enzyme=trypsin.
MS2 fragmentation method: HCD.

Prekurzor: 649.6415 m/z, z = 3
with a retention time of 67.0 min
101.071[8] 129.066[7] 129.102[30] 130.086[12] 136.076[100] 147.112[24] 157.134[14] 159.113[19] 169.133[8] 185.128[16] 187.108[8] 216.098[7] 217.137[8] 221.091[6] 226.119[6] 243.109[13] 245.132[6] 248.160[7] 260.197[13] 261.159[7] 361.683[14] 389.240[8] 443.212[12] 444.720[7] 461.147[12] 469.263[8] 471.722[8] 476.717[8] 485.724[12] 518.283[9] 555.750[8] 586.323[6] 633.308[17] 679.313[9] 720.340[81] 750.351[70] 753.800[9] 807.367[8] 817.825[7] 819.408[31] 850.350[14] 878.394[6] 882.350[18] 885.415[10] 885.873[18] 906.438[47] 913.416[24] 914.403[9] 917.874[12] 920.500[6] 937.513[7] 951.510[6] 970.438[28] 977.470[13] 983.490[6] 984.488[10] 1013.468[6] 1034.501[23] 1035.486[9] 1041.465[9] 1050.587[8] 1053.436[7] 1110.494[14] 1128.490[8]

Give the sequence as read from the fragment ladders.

The precursor, m/z 649.6415 with charge state 3+, has neutral mass 1945.903 Da.

y ladder from the C-terminus, baseline water + proton = 19.018:
y1 147.112: +128.094 = K
y2 260.197: +113.085 = L/I
y3 389.240: +129.043 = E
y4 518.283: +129.043 = E
y5 633.308: +115.025 = D
y6 720.340: +87.032 = S
y7 819.408: +99.068 = V
y8 906.438: +87.030 = S
y9 977.470: +71.032 = A
y10 1034.501: +57.031 = G
Mass difference, last y ion to MH+: 912.41 = an unassigned stretch

b ions: N-terminus first, starting mass one proton (1.007):
b2 216.098: +215.091 = a mass that would fit N + T, or Q + S
b(n) 679.313: +463.215 = an unassigned stretch
b(n) 750.351: +71.038 = A
b(n) 913.416: +163.065 = Y
b(n) 970.438: +57.022 = G
b(n) 1041.465: +71.027 = A

The steps fix [215.091][463.215]AYGASVSDEELK, where a mass stands for residues that they leave open. Mass does not tell L from I, so L stands for either.

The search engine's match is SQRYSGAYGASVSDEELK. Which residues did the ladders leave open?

The gap of 215.091 is SQ, calculated 215.091.
The gap of 463.215 is RYSG, calculated 463.218.
Whole peptide: calculated 1945.902 Da, measured 1945.903.

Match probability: 0.99
Assignments:
101.07	imm Q
129.07	internal-GA
129.10	y(1)-H2O
130.09	y(1)-NH3
136.08	imm Y
147.11	y(1)
159.11	internal-SV-CO
187.11	internal-SV
216.10	b(2)
221.09	internal-YG
260.20	y(2)
389.24	y(3)
444.72	y(8)-H2O++
461.15	internal-SDEE
476.72	b(9)-H2O++
485.72	b(9)++
518.28	y(4)
555.75	b(11)-H2O++
633.31	y(5)
679.31	b(6)
720.34	y(6)
750.35	b(7)
819.41	y(7)
885.42	a(8)
906.44	y(8)
913.42	b(8)
970.44	b(9)
977.47	y(9)
1034.50	y(10)
1041.47	b(10)
1110.49	b(11)-H2O